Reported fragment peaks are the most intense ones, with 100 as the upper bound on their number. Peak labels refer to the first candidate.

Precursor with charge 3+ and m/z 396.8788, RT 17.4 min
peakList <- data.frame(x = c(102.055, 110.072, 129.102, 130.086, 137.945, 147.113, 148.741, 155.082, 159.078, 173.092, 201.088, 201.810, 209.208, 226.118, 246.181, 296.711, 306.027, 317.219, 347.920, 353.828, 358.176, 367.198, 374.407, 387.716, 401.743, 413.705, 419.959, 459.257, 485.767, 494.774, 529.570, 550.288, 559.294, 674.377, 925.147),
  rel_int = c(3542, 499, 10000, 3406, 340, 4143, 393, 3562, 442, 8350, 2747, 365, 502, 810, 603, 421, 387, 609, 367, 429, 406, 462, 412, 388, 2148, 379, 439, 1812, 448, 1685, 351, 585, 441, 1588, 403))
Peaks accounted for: 147.113 (y_1 +K); 246.181 (y_2 +V); 317.219 (y_3 +A); 674.377 (y_6 +NDK); 401.743 (y_7++ +K); 459.257 (y_8++ +D); 494.774 (y_9++ +A); 559.294 (y_10++ +E); 201.088 (b_2 +AE); 129.102 (y_1-H2O); 130.086 (y_1-NH3); 485.767 (y_9-H2O++); 550.288 (y_10-H2O++); 173.092 (a_2); 102.055 (imm. E)
Potential peptides:
1) AEADKNDKAVK (prob. 99%)
Chemical formula: C49H85N15O19 | Bond coverage: 8 of 10 | Order not fixed by the main ion series: N6-K8

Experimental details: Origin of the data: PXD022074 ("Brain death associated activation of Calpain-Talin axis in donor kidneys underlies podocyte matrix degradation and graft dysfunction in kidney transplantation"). Source species: Homo sapiens. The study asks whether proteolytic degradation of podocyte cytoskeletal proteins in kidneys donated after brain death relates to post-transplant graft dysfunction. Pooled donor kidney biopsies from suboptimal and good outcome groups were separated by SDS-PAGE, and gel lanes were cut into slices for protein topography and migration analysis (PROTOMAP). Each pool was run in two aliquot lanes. Recorded for this sample: run type: fraction series; material: kidney cortex biopsy, pooled; fraction: gel slice 09. Enzyme: trypsin. Data acquired on Q Exactive HF.